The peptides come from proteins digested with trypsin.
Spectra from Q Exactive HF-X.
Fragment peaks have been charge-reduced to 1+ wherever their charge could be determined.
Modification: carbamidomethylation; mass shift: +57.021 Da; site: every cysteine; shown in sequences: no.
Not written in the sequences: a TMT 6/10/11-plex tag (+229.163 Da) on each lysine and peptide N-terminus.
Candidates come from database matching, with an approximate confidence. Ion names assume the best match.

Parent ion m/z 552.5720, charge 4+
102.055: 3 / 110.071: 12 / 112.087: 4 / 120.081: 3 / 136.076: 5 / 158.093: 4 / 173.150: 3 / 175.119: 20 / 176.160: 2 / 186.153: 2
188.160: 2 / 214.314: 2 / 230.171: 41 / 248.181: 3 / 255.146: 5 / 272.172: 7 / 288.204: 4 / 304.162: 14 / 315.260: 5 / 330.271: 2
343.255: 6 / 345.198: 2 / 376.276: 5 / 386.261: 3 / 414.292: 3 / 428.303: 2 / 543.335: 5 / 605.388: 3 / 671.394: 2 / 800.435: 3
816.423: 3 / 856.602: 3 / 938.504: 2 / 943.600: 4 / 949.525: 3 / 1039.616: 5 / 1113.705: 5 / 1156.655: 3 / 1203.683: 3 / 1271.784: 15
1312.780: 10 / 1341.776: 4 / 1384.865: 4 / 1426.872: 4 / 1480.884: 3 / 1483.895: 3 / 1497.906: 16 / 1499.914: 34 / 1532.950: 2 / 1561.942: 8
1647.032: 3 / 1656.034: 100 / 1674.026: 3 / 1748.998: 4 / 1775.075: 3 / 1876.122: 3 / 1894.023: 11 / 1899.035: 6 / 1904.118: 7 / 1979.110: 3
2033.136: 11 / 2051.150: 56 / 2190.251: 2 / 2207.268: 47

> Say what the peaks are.
y(1) 175.119
y(2) 304.162
b(1) 343.255
b(4) 943.600
b(6) 1203.683
b(8) 1674.026
b(9) 1775.075
b(10) 1904.118
y(1)-NH3 158.093
a(1) 315.260
a(10) 1876.122
prec 2207.268
immonium E 102.055
immonium R-NH3 112.087
whole tag 230.171

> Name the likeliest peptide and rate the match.
LKENMEKLTEER
Match confidence: confident, 99%

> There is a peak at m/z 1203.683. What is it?
Ion b(6) is the peak at m/z 1203.683: the first 6 residues (LKENME), charge 1+.

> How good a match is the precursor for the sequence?
A theoretical m/z of 552.5723 puts the error at -0.5 ppm.